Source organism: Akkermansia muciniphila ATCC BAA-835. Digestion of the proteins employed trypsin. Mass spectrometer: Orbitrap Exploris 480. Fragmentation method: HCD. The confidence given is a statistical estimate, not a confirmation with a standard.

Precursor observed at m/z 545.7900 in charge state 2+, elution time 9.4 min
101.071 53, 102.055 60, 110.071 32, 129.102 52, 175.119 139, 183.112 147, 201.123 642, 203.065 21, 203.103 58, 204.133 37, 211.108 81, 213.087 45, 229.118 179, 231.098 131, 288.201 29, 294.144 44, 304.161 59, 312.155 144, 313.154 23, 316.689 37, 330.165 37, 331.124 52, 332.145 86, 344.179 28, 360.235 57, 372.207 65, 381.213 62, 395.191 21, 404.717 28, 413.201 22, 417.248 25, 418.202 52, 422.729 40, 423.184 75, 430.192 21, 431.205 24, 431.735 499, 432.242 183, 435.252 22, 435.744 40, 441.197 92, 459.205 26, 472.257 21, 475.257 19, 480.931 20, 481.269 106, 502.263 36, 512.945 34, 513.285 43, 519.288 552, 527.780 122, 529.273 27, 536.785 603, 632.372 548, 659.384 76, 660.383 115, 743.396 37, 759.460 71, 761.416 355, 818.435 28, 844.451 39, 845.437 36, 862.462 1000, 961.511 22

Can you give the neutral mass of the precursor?
Using (m/z − 1.00728) × 2, the mass is 1089.565 Da.

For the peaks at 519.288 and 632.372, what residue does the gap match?
The difference is 113.084, which corresponds to leucine or isoleucine (L/I), residue mass 113.084.

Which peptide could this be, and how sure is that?
EVTELSKER
Probability correct: 0.99

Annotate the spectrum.
862.462: y7
201.123: a2
536.785: prec-H2O^2
519.288: y4
632.372: y5
431.735: y7^2
761.416: y6
229.118: b2
312.155: b3-H2O
175.119: y1
231.098: internal TE
481.269: y8^2
441.197: b4-H2O
211.108: b2-H2O
372.207: y6-H2O^2
381.213: y6^2
102.055: a1
304.161: y2
203.103: internal TE-CO
213.087: internal TE-H2O
422.729: y7-H2O^2
844.451: y7-H2O
316.689: y5^2
330.165: b3
845.437: y7-NH3
502.263: y4-NH3
344.179: internal TEL
459.205: b4